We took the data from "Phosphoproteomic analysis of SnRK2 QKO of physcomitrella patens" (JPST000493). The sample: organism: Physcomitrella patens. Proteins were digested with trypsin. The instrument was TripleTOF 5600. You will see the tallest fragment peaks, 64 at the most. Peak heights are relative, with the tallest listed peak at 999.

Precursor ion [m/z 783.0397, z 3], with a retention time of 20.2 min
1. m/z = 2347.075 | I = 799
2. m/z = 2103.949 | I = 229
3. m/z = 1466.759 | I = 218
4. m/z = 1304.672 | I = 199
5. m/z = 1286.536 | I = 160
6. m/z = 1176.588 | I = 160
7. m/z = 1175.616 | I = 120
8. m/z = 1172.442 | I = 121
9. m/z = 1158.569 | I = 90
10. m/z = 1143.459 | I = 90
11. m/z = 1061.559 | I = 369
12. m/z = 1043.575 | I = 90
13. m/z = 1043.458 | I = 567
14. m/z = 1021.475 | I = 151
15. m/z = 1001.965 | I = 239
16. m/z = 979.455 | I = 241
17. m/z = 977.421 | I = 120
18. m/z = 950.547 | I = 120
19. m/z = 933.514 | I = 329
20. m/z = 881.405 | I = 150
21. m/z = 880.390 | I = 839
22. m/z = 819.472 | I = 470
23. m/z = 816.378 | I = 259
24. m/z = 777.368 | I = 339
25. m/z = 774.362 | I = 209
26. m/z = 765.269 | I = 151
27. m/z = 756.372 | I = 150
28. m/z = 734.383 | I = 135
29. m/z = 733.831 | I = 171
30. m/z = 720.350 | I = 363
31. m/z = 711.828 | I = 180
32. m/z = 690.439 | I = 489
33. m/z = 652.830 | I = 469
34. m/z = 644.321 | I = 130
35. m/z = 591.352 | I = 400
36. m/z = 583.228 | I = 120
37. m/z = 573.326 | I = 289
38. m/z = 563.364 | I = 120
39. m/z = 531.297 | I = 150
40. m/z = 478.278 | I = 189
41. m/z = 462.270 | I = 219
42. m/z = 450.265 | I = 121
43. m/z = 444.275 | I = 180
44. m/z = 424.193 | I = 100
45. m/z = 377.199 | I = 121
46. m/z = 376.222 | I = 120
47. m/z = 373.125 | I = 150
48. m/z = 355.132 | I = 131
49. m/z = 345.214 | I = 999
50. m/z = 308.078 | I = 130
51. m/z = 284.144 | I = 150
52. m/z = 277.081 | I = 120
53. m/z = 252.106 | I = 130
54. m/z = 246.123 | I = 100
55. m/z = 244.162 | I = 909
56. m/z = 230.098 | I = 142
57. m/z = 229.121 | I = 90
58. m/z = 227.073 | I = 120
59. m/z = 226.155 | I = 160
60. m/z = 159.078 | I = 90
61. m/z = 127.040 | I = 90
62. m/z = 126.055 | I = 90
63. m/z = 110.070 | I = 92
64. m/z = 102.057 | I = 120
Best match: ILNHLVENQNEYC(+57.02)M(+15.99)EVTPK
Certainty: 99%
PTMs: carbamidomethylation on C13 and oxidation on M14
Molecular formula: C100H159N27O34S2
Calculated mass: 2346.0984 Da
Share of listed intensity explained: 62%
Cleavages seen: 14 of 18
Measured neutral mass: 2346.097 Da
Assigned peaks:
y2	244.16
y3	345.21
y4	444.28
y5	573.33
y6	720.35
y7	880.39
y8	1043.46
y10	1286.54
b4	478.28
b5	591.35
b6	690.44
b7	819.47
b8	933.51
b9	1061.56
b9 2+	531.30
b10	1175.62
b11	1304.67
b11 2+	652.83
b16 2+	1001.97
b17	2103.95
y2-H2O	226.16
y8-CH4SO	979.46
b9-H2O	1043.58
b10-NH3	1158.57
b11-NH3 2+	644.32
a5	563.36
precursor-NH3 3+	777.37
imm(H)	110.07